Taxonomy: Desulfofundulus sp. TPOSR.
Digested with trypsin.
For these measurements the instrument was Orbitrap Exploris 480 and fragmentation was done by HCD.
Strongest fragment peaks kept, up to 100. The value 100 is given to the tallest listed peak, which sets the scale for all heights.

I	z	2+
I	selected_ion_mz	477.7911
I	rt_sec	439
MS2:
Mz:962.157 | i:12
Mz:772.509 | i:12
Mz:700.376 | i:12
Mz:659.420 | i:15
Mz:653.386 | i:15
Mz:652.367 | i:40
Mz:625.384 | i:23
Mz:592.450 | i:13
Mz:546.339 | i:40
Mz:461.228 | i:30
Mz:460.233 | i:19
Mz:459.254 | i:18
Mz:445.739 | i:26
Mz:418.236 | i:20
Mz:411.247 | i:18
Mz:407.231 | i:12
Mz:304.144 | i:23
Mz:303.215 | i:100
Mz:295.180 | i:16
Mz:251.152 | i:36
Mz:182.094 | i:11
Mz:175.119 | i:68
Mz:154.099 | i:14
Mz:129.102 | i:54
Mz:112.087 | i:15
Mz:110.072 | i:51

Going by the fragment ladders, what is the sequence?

The uncharged mass of the precursor at m/z 477.7911 (2+) is 953.568 Da.

Take water plus a proton (19.018) as the start and read the y series from the C-terminus:
y1 175.119: +156.101 = R
y2 303.215: +128.096 = K
y3 418.236: +115.021 = D
y4 546.339: +128.103 = K
y5 659.420: +113.081 = L/I
y6 772.509: +113.089 = L/I
MH+ - last y ion: 182.07 = residues not identified by this step

The steps fix {182.07}LLKDKR, where a mass stands for residues that they leave open. Any L could be I.

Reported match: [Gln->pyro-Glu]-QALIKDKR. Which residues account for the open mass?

[Gln->pyro-Glu]-QA accounts for the 182.07 gap (calc. 182.069).
The whole peptide comes to 953.566 Da, against 953.568 measured.

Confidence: 99%
Assigned peaks: 112.09 Imm-R-NH3; 175.12 y1; 303.22 y2; 418.24 y3; 546.34 y4; 652.37 b6; 659.42 y5; 772.51 y6